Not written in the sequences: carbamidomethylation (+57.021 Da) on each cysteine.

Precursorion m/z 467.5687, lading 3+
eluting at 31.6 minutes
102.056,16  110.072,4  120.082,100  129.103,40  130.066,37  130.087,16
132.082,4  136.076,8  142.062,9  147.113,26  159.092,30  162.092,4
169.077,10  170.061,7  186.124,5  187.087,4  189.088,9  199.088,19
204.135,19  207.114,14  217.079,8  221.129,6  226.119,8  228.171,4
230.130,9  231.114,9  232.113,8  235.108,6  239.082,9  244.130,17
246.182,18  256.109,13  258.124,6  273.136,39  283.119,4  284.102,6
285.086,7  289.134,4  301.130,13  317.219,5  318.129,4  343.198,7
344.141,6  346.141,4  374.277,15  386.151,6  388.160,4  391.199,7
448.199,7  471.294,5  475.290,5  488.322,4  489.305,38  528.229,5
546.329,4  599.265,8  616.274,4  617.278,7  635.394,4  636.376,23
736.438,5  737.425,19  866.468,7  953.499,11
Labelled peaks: 147.113 = y1; 246.182 = y2; 374.277 = y3; 489.305 = y4; 636.376 = y5; 737.425 = y6; 866.468 = y7; 953.499 = y8; 301.130 = b2; 448.199 = b3; 129.103 = y1-H2O; 130.087 = y1-NH3; 228.171 = y2-H2O; 471.294 = y4-H2O; 283.119 = b2-H2O; 284.102 = b2-NH3; 273.136 = a2; 207.114 = int. FS-CO; 235.108 = int. FS; 244.130 = int. N(deam)K; 318.129 = int. SET; 343.198 = int. N(deam)KV; 391.199 = int. FN(deam)K; 102.056 = imm. E; 120.082 = imm. F; 159.092 = imm. W
Interpretation: NWFSETFN(deam)KVK - fairly high
PTMs: deamidation on N8
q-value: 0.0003
Observed mass: 1399.684 Da

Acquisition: Taxonomy: Ursus arctos arctos. Sample details: material: blood plasma (EDTA); extract: 50K MWCO filter permeate. For digestion, trypsin was used. Instrument: Q Exactive HF, HCD.